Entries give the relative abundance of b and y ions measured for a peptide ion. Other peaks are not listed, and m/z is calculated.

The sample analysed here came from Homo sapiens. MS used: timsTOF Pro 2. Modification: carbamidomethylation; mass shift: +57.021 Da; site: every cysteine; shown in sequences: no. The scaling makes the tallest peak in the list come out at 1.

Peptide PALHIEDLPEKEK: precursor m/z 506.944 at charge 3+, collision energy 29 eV
* 315.676	1.00 y5^2
* 331.187	0.19 b6^2
* 388.701	0.73 b7^2
* 404.250	0.81 y3
* 419.240	0.52 b4
* 445.243	0.51 b8^2
* 532.324	0.15 b5
* 533.293	0.64 y4
* 619.325	0.29 y10^2
* 630.346	0.66 y5
* 661.367	0.18 b6
* 711.385	0.26 y12^2
* 743.430	0.43 y6
* 776.394	0.37 b7
* 858.457	0.54 y7
* 889.478	0.32 b8
* 987.499	0.41 y8

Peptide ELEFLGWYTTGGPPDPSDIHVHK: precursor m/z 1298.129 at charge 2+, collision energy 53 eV
* 284.172	0.39 y2
* 372.177	0.14 b3
* 633.383	0.81 y5
* 875.430	0.34 b7
* 932.495	0.50 y8
* 1038.493	1.00 b8
* 1241.627	0.15 y11
* 1298.649	0.78 y12
* 1456.718	0.28 y14

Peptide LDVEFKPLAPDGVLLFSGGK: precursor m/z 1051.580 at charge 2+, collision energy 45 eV
* 328.187	0.34 b3
* 348.188	1.00 y4
* 457.229	0.97 b4
* 604.298	0.85 b5
* 721.424	0.09 y7
* 732.393	0.09 b6
* 829.445	0.34 b7
* 877.514	0.54 y9
* 1013.567	0.09 b9
* 1089.594	0.33 y11
* 1160.631	0.31 y12
* 1225.646	0.19 b11
* 1273.715	0.41 y13
* 1370.768	0.48 y14
* 1498.863	0.47 y15

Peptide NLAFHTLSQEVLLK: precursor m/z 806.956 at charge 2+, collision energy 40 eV
* 299.171	0.97 b3
* 373.281	1.00 y3
* 446.240	0.71 b4
* 472.349	0.61 y4
* 583.299	0.43 b5
* 601.392	0.58 y5
* 684.346	0.16 b6
* 729.451	0.33 y6
* 816.483	0.43 y7
* 929.567	0.61 y8
* 1030.614	0.36 y9
* 1141.564	0.47 b10
* 1167.673	0.41 y10
* 1240.632	0.63 b11
* 1314.742	0.26 y11
* 1353.716	0.17 b12
* 1385.779	0.82 y12

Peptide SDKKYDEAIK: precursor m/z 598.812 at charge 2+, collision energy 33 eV
* 260.197	0.88 y2
* 331.234	0.64 y3
* 459.256	1.00 b4
* 460.277	0.95 y4
* 575.304	0.43 y5
* 622.320	0.96 b5
* 737.346	0.32 b6
* 738.367	0.71 y6
* 866.389	0.13 b7
* 866.462	0.61 y7
* 937.426	0.48 b8
* 994.557	0.14 y8
* 1050.510	0.13 b9

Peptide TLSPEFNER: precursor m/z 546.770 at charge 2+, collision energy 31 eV
* 302.171	0.06 b3
* 304.162	0.37 y2
* 399.224	0.24 b4
* 418.204	0.13 y3
* 565.273	0.42 y4
* 694.315	0.72 y5
* 791.368	1.00 y6
* 878.400	0.69 y7

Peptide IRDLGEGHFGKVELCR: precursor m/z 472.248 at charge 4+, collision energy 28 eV
* 270.192	0.09 b2
* 385.219	0.30 b3
* 448.234	0.41 y3
* 498.303	0.23 b4
* 513.262	0.38 b9^2
* 541.773	0.51 b10^2
* 555.325	0.51 b5
* 577.276	1.00 y4
* 601.809	0.36 y10^2
* 676.345	0.11 y5
* 684.367	0.27 b6
* 694.841	0.26 y12^2
* 741.389	0.27 b7
* 861.461	0.38 y7
* 878.448	0.23 b8
* 1008.530	0.63 y8

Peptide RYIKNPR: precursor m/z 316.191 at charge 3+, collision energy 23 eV
* 272.172	0.59 y2
* 320.172	0.68 b2
* 338.200	0.76 b5^2
* 386.215	1.00 y3
* 433.256	0.12 b3
* 514.310	0.56 y4
* 561.351	0.37 b4

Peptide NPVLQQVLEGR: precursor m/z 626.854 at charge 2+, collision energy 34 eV
* 212.103	0.41 b2
* 232.140	0.52 y2
* 311.171	0.49 b3
* 361.183	1.00 y3
* 424.255	0.49 b4
* 474.267	0.26 y4
* 552.314	0.09 b5
* 573.336	0.57 y5
* 680.373	0.41 b6
* 701.394	0.50 y6
* 829.453	0.65 y7
* 942.537	0.67 y8
* 1041.605	0.10 y9
* 1138.658	0.44 y10

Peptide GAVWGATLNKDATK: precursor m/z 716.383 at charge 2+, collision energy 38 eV
* 319.198	0.27 y3
* 414.214	0.70 b4
* 434.225	0.89 y4
* 471.235	0.23 b5
* 542.272	0.90 b6
* 562.320	0.36 y5
* 643.320	0.93 b7
* 676.362	0.64 y6
* 756.404	0.51 b8
* 789.446	0.60 y7
* 890.494	0.57 y8
* 961.531	0.51 y9
* 1018.553	1.00 y10
* 1113.569	0.34 b11
* 1184.606	0.30 b12
* 1204.632	0.66 y11
* 1285.654	0.50 b13

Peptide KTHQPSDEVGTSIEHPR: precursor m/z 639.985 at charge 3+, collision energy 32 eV
* 272.172	0.51 y2
* 367.209	0.52 b3
* 369.698	0.39 y6^2
* 397.693	0.25 b7^2
* 409.231	0.58 y3
* 448.733	0.73 y8^2
* 462.215	1.00 b8^2
* 495.267	0.67 b4
* 498.267	0.28 y9^2
* 511.749	0.19 b9^2
* 538.273	0.66 y4
* 540.259	0.31 b10^2
* 590.783	0.50 b11^2
* 592.320	0.39 b5
* 634.299	0.24 b12^2
* 651.357	0.54 y5
* 712.344	0.24 y13^2
* 738.389	0.44 y6
* 755.363	0.24 b14^2
* 776.374	0.19 y14^2
* 794.379	0.26 b7
* 839.437	0.23 y7
* 896.458	0.81 y8
* 923.422	0.39 b8
* 995.527	0.23 y9
* 1022.490	0.49 b9
* 1079.512	0.10 b10
* 1124.569	0.24 y10
* 1423.681	0.38 y13

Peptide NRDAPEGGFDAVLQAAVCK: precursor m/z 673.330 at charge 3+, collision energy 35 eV
* 307.143	0.53 y2
* 386.178	0.44 b3
* 399.180	0.65 b8^2
* 406.212	0.23 y3
* 457.215	0.22 b4
* 472.715	0.71 b9^2
* 477.249	0.52 y4
* 530.228	0.50 b10^2
* 548.286	0.69 y5
* 565.747	1.00 b11^2
* 615.281	0.64 b12^2
* 676.345	0.47 y6
* 683.311	0.21 b6
* 735.852	0.21 b14^2
* 740.332	0.09 b7
* 789.429	0.47 y7
* 797.354	0.21 b8
* 888.497	0.20 y8
* 944.422	0.35 b9
* 959.534	0.53 y9
* 1059.449	0.30 b10
* 1130.486	0.25 b11
* 1229.555	0.15 b12

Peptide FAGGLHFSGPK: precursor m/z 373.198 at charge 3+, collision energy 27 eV
* 244.166	0.26 y2
* 301.187	0.13 y3
* 336.677	0.21 y6^2
* 388.219	1.00 y4
* 535.287	0.16 y5
* 672.346	0.17 y6
* 842.452	0.34 y8
* 899.473	0.28 y9